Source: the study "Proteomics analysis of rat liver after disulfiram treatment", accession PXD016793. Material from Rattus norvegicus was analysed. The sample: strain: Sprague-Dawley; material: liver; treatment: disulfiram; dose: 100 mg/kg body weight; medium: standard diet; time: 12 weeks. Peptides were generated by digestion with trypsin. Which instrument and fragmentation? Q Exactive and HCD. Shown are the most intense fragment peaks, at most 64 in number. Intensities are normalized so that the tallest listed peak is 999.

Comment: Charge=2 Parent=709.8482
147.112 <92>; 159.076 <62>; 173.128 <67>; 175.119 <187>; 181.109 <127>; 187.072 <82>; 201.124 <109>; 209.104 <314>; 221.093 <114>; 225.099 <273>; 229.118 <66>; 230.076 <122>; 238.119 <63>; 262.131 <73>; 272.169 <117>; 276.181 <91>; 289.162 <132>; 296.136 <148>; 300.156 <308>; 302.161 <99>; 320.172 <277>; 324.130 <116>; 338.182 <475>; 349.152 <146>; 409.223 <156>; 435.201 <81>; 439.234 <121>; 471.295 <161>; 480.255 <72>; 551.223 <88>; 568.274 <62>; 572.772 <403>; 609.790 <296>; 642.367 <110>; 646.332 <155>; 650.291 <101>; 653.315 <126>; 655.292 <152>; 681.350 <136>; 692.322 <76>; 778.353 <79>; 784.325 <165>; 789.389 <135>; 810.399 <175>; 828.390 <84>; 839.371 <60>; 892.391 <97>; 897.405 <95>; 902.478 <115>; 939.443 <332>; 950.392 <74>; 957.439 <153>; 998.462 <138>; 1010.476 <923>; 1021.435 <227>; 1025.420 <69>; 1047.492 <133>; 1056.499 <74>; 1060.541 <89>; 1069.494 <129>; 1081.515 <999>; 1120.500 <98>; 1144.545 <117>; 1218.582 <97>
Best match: ISHAAEELETYR, 0.99
Calculated monoisotopic mass: 1417.6838 Da
Mass error: -1.3 ppm
Backbone bonds with an ion: 11 of 11
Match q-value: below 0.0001
Protein: Melanoma inhibitory activity protein 2 (Mia2, A0A8I5ZSK4)
Residues: 1025-1036
Species: Rattus norvegicus
Stretches of unproven order: none
Marked peaks: 173.128 [a2], 175.119 [y1], 181.109 [internal HA-28], 201.124 [b2], 209.104 [internal HA], 225.099 [internal SH], 296.136 [internal SHA], 320.172 [b3-18], 338.182 [b3], 409.223 [b4], 439.234 [y3], 480.255 [b5], 568.274 [y4], 609.790 [y10^2], 653.315 [y11^2], 681.350 [y5], 810.399 [y6], 939.443 [y7], 1010.476 [y8], 1081.515 [b10], 1218.582 [y10]
Probable second peptide in the scan: ADIVENQVM(+15.99)DNR, charge 2, m/z 710.33; its peaks: 187.072 [b2], 289.162 [y2], 300.156 [b3], 551.223 [y4], 650.291 [y5], 778.353 [y6], 892.391 [y7], 1021.435 [y8], 1120.500 [y9]